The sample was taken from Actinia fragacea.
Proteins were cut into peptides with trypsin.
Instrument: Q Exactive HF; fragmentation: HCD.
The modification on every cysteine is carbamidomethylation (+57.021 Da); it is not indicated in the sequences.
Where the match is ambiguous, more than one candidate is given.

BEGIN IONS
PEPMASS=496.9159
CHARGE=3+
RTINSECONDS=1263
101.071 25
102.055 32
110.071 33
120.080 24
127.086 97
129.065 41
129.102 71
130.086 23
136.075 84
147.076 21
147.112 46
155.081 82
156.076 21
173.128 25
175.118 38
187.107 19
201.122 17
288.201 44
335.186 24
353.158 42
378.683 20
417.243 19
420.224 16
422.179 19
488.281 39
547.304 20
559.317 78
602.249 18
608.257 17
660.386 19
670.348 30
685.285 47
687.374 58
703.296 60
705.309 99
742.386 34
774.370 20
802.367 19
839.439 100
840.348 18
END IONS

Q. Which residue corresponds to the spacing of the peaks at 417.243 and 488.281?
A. The match is alanine (A): gap 71.038, residue mass 71.037.

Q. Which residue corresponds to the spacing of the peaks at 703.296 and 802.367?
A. The difference is 99.071, which corresponds to valine (V), residue mass 99.068.

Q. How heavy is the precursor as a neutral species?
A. 1487.726 Da, from (m/z − 1.00728) × 3.

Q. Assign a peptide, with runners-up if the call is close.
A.
  DRDGTGTVQAAELR (confidence 99%)

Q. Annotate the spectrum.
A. y1 175.118, y2 288.201, y3 417.243, y4 488.281, y5 559.317, y6 687.374, b6 602.249, b7 703.296, b8 802.367, y6-17 670.348, y6-18^2 335.186, b7-18 685.285, a8 774.370, imm Q 101.071, imm E 102.055